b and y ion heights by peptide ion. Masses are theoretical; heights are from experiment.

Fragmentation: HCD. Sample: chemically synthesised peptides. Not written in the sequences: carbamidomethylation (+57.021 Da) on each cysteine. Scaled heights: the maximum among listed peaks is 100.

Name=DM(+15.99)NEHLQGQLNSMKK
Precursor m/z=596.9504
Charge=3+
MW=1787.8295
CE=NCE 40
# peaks
[147.11, 100] "y1"
[263.07, 27] "b2"
[275.21, 64] "y2"
[304.17, 4] "y5^2"
[322.11, 7] "b5^2"
[406.25, 17] "y3"
[453.25, 4] "y8^2"
[493.28, 35] "y4"
[506.16, 8] "b4"
[607.32, 53] "y5"
[642.35, 12] "y11^2"
[643.21, 26] "b5"
[692.30, 13] "b12^2"
[720.41, 34] "y6"
[756.30, 15] "b6"
[905.49, 29] "y8"
[1033.55, 9] "y9"
[1069.44, 10] "b9"
END

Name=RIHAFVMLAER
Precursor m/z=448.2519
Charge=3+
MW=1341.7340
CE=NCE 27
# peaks
[175.12, 11] "y1"
[204.13, 15] "b3^2"
[239.65, 29] "b4^2"
[244.65, 2] "y4^2"
[270.19, 2] "b2"
[304.16, 4] "y2"
[310.17, 5] "y5^2"
[313.18, 51] "b5^2"
[359.70, 1] "y6^2"
[362.72, 35] "b6^2"
[375.20, 40] "y3"
[407.25, 26] "b3"
[428.24, 8] "b7^2"
[478.29, 50] "b4"
[484.78, 2] "b8^2"
[488.28, 61] "y4"
[619.32, 100] "y5"
[625.36, 44] "b5"
[718.39, 43] "y6"
[724.43, 27] "b6"
[855.47, 10] "b7"
[865.46, 12] "y7"
[936.50, 2] "y8"
END

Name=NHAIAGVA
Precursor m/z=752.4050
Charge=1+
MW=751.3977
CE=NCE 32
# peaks
[252.11, 74] "b2"
[323.15, 100] "b3"
[436.23, 34] "b4"
[507.27, 14] "b5"
[564.29, 18] "b6"
[663.36, 11] "b7"
END

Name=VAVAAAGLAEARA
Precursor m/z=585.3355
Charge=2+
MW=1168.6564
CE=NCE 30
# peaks
[171.11, 63] "b2"
[246.16, 3] "y2"
[270.18, 40] "b3"
[317.19, 14] "y3"
[341.22, 20] "b4"
[412.26, 13] "b5"
[415.23, 5] "y9^2"
[446.24, 15] "y4"
[483.29, 9] "b6"
[500.28, 3] "y11^2"
[517.27, 36] "y5"
[540.31, 7] "b7"
[630.36, 15] "y6"
[687.38, 100] "y7"
[758.42, 82] "y8"
[829.45, 79] "y9"
[900.49, 84] "y10"
[999.56, 19] "y11"
END

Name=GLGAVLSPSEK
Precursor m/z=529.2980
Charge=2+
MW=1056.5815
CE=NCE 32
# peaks
[147.11, 5] "y1"
[171.11, 36] "b2"
[228.13, 72] "b3"
[276.16, 7] "y2"
[299.17, 34] "b4"
[363.19, 8] "y3"
[380.22, 4] "y7^2"
[398.24, 11] "b5"
[460.24, 91] "y4"
[547.27, 77] "y5"
[660.36, 100] "y6"
[759.42, 68] "y7"
[830.46, 15] "y8"
[887.48, 84] "y9"
END

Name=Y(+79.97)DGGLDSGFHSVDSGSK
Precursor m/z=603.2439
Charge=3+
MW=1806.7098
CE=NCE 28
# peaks
[147.11, 12] "y1"
[359.06, 8] "b2"
[378.20, 19] "y4"
[408.70, 6] "y8^2"
[473.11, 2] "b4"
[493.23, 3] "y5"
[510.74, 11] "y10^2"
[554.26, 32] "y11^2"
[592.29, 3] "y6"
[611.77, 51] "y12^2"
[668.31, 25] "y13^2"
[679.33, 19] "y7"
[696.82, 17] "y14^2"
[725.33, 100] "y15^2"
[782.85, 22] "y16^2"
[816.38, 12] "y8"
[1020.47, 4] "y10"
[1222.53, 3] "y12"
END

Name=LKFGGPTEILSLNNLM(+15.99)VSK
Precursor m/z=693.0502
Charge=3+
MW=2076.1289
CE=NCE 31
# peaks
[147.11, 26] "y1"
[234.14, 35] "y2"
[242.19, 21] "b2"
[333.21, 18] "y3"
[389.25, 4] "b3"
[411.21, 5] "y7^2"
[415.72, 11] "b8^2"
[446.28, 4] "b4"
[467.75, 7] "y8^2"
[472.27, 11] "b9^2"
[480.25, 35] "y4"
[503.30, 4] "b5"
[511.27, 5] "y9^2"
[567.81, 4] "y10^2"
[572.32, 5] "b11^2"
[593.33, 19] "y5"
[701.40, 7] "b7"
[707.38, 32] "y6"
[739.40, 4] "y13^2"
[742.91, 4] "b14^2"
[816.44, 5] "y15^2"
[821.42, 100] "y7"
[830.44, 93] "b8"
[918.48, 5] "y17^2"
[922.50, 5] "b17^2"
[934.50, 33] "y8"
[943.52, 74] "b9"
[1021.53, 81] "y9"
[1056.61, 18] "b10"
[1134.62, 19] "y10"
[1143.64, 14] "b11"
END

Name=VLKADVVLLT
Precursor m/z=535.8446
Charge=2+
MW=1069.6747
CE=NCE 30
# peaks
[120.07, 30] "y1"
[213.16, 11] "b2"
[233.15, 46] "y2"
[341.25, 2] "b3"
[346.23, 2] "y3"
[363.23, 9] "b7^2"
[419.77, 8] "b8^2"
[626.39, 57] "b6"
[725.46, 84] "b7"
[838.54, 100] "b8"
[858.53, 3] "y8"
[951.62, 6] "b9"
END

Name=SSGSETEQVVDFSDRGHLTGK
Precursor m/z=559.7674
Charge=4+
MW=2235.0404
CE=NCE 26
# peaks
[147.11, 2] "y1"
[175.07, 15] "b2"
[204.13, 3] "y2"
[305.18, 4] "y3"
[319.12, 2] "b4"
[373.20, 2] "y10^3"
[411.54, 1] "y11^3"
[418.27, 1] "y4"
[444.56, 9] "y12^3"
[448.17, 5] "b5"
[477.58, 2] "y13^3"
[485.76, 4] "y9^2"
[520.27, 3] "y14^3"
[549.22, 4] "b6"
[559.29, 24] "y10^2"
[596.97, 4] "y16^3"
[616.80, 58] "y11^2"
[639.98, 2] "y17^3"
[666.34, 100] "y12^2"
[668.99, 2] "y18^3"
[678.26, 5] "b7"
[688.00, 7] "y19^3"
[715.87, 48] "y13^2"
[717.01, 2] "y20^3"
[768.45, 2] "y7"
[779.90, 27] "y14^2"
[806.32, 14] "b8"
[844.42, 11] "y15^2"
[894.95, 12] "y16^2"
[905.38, 5] "b9"
[959.47, 3] "y17^2"
END

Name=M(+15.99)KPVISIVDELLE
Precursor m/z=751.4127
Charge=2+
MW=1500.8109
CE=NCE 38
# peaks
[148.06, 53] "y1"
[261.14, 100] "y2"
[276.14, 39] "b2"
[336.69, 9] "b6^2"
[373.19, 2] "b3"
[374.23, 3] "y3"
[393.23, 22] "b7^2"
[442.77, 15] "b8^2"
[472.26, 16] "b4"
[500.28, 36] "b9^2"
[564.80, 5] "b10^2"
[585.34, 33] "b5"
[672.37, 43] "b6"
[785.46, 56] "b7"
[884.53, 19] "b8"
[999.55, 28] "b9"
[1128.60, 40] "b10"
[1241.68, 6] "b11"
END

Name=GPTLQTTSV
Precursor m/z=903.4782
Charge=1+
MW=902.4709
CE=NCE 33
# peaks
[118.09, 2] "y1"
[155.08, 22] "b2"
[205.12, 16] "y2"
[256.13, 100] "b3"
[369.21, 38] "b4"
[497.27, 23] "b5"
[535.27, 20] "y5"
[598.32, 12] "b6"
[648.36, 2] "y6"
[699.37, 6] "b7"
[786.40, 3] "b8"
[846.46, 2] "y8"
END

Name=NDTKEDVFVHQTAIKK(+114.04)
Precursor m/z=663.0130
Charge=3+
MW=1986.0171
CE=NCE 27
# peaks
[230.08, 25] "b2"
[261.16, 60] "y1"
[389.25, 48] "y2"
[470.27, 76] "y7^2"
[502.33, 19] "y3"
[519.81, 20] "y8^2"
[593.28, 50] "b10^2"
[642.87, 24] "y10^2"
[674.42, 85] "y5"
[700.39, 35] "y11^2"
[764.91, 100] "y12^2"
[799.89, 17] "b14^2"
[802.48, 47] "y6"
[828.96, 41] "y13^2"
[879.48, 35] "y14^2"
[939.54, 29] "y7"
[949.43, 26] "b8"
[1048.49, 43] "b9"
END

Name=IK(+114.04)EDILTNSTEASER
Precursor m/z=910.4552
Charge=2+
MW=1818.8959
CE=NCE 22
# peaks
[175.12, 8] "y1"
[356.23, 52] "b2"
[391.19, 21] "y3"
[462.23, 18] "y4"
[485.27, 25] "b3"
[591.27, 14] "y5"
[600.30, 25] "b4"
[692.32, 19] "y6"
[713.38, 70] "b5"
[779.35, 25] "y7"
[826.47, 68] "b6"
[853.91, 55] "y14^2"
[893.40, 51] "y8"
[927.51, 31] "b7"
[994.44, 98] "y9"
[1041.56, 10] "b8"
[1107.53, 100] "y10"
[1128.59, 7] "b9"
[1220.61, 29] "y11"
[1335.64, 37] "y12"
[1358.68, 12] "b11"
[1429.72, 7] "b12"
[1464.68, 74] "y13"
END

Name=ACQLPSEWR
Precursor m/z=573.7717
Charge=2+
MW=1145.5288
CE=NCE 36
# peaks
[175.12, 9] "y1"
[232.08, 28] "b2"
[337.67, 4] "y5^2"
[360.13, 18] "b3"
[361.20, 25] "y2"
[473.22, 3] "b4"
[490.24, 2] "y3"
[577.27, 5] "y4"
[657.30, 10] "b6"
[674.33, 100] "y5"
[787.41, 24] "y6"
[915.47, 27] "y7"
END